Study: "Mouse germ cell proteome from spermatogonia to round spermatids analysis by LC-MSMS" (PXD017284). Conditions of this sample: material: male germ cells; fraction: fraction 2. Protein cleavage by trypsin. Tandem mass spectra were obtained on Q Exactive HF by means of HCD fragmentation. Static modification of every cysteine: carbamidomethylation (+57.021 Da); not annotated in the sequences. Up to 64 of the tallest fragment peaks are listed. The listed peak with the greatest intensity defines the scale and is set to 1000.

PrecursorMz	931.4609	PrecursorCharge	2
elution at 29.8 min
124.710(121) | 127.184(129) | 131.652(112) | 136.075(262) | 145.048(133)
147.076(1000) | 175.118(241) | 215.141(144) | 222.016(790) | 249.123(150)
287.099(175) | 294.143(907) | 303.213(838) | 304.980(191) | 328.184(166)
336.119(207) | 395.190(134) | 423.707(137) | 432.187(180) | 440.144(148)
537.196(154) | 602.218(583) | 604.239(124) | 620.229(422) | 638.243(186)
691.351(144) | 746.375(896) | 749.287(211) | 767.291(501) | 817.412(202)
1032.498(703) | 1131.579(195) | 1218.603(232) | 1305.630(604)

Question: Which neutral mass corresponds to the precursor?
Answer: By the relation M = (m/z − 1.00728) × 2, M is 1860.907 Da.

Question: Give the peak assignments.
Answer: 175.118 is y1 | 303.213 is y2 | 328.184 is b3 | 746.375 is y7 | 817.412 is y8 | 1032.498 is y10 | 1131.579 is y11 | 1218.603 is y12 | 1305.630 is y13

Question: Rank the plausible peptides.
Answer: VDLTQSSVTNAPSGSDKR (confidence 0.99)

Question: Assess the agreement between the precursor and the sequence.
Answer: The calculated m/z is 931.4661, so the error is -5.6 ppm.